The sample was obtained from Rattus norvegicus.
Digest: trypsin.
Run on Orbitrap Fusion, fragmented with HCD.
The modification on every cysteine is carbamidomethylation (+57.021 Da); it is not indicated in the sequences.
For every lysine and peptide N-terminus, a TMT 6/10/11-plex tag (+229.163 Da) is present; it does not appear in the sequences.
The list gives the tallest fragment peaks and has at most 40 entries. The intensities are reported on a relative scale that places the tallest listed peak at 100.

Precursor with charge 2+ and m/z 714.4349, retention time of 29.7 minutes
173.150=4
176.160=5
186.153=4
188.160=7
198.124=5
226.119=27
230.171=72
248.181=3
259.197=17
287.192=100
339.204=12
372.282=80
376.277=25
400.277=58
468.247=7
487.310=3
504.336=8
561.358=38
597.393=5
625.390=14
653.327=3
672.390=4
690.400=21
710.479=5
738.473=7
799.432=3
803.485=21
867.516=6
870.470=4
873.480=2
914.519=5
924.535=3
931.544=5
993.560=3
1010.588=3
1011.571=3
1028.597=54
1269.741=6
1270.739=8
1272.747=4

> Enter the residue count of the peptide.
It has 9 residues.

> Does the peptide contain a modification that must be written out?
Modifications to report: none.

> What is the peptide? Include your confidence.
GIPQLEGQK
Confidence in the match: 0.99

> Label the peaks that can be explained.
198.124 is int. PQ-CO; 226.119 is int. PQ; 230.171 is cleaved tag; 259.197 is a1; 287.192 is b1; 339.204 is int. IPQ; 372.282 is a2; 376.277 is y1; 400.277 is b2; 468.247 is int. PQLE; 487.310 is y2-NH3; 504.336 is y2; 561.358 is y3; 597.393 is a4; 625.390 is b4; 653.327 is int. PQLEGQ; 672.390 is y4-H2O; 690.400 is y4; 710.479 is a5; 738.473 is b5; 803.485 is y5; 867.516 is b6; 914.519 is y6-NH3; 924.535 is b7; 931.544 is y6; 1010.588 is y7-H2O; 1011.571 is y7-NH3; 1028.597 is y7

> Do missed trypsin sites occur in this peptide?
Zero missed sites.

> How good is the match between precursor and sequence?
Computed m/z 714.4348, giving +0.2 ppm error.

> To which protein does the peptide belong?
E3 ubiquitin-protein ligase (Ubr1, D5MTG9), residues 967 to 975 (not unique: other genes encoding it, 1).